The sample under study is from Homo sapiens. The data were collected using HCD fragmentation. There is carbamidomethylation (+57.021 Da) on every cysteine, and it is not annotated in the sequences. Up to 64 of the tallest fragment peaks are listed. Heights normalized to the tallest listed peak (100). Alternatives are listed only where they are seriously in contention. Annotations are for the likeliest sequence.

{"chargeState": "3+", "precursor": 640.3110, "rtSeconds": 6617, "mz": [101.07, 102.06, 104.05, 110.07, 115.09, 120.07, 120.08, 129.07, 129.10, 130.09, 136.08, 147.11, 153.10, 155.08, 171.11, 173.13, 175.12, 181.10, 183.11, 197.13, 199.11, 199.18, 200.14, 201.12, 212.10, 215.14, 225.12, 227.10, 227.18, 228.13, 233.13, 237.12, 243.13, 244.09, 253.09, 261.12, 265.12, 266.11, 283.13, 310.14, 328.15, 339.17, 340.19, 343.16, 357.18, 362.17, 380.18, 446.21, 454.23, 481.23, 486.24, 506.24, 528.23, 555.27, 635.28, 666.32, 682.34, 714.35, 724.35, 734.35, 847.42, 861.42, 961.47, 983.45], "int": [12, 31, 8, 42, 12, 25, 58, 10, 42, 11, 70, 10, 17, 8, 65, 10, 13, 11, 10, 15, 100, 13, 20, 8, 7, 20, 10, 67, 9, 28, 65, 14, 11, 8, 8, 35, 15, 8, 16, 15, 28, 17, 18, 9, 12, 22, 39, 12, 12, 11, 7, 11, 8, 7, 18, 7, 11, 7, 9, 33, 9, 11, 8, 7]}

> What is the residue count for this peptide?
The peptide has 16 residues.

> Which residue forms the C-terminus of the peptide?
T (threonine).

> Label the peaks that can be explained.
| m/z | ion |
|---|---|
| 101.07 | immonium Q |
| 102.06 | y1-H2O+ |
| 110.07 | immonium H |
| 120.07 | y1+ |
| 120.08 | immonium F |
| 136.08 | immonium Y |
| 171.11 | a2+ |
| 181.10 | b2-H2O+ |
| 199.11 | b2+ |
| 200.14 | internal LN-CO |
| 215.14 | internal EL-CO |
| 225.12 | internal EL-H2O |
| 227.10 | internal PE |
| 228.13 | internal LN |
| 233.13 | internal PY-CO |
| 243.13 | internal EL |
| 244.09 | internal DQ |
| 253.09 | internal HD |
| 261.12 | internal PY |
| 265.12 | y2-H2O+ |
| 283.13 | y2+ |
| 310.14 | b3-H2O+ |
| 328.15 | b3+ |
| 339.17 | internal ELN-H2O |
| 340.19 | internal PEL |
| 343.16 | internal NLD |
| 357.18 | internal ELN |
| 362.17 | y3-H2O+ |
| 380.18 | y3+ |
| 454.23 | internal PELN |
| 481.23 | y4+ |
| 555.27 | b5+ |
| 682.34 | internal PELNLD |
| 724.35 | y6+ |
| 861.42 | y7+ |

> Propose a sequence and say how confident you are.
TPELNLDQFHDKTPYT
Confidence: 0.99

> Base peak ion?
For m/z 199.11, the assignment is b2+: the first 2 residues (TP), charge 1+.